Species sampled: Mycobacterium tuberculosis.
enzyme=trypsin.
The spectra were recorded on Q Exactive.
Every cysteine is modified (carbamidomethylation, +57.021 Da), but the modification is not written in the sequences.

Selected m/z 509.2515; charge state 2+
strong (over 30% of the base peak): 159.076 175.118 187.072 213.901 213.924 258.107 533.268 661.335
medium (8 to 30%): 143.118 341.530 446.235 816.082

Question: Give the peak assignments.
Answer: 175.118 y1 +R, 446.235 y4 +AAE, 533.268 y5 +S, 661.335 y6 +Q, 187.072 b2 +DA, 258.107 b3 +A, 159.076 a2

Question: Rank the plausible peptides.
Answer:
* DAAVQSAAER	99%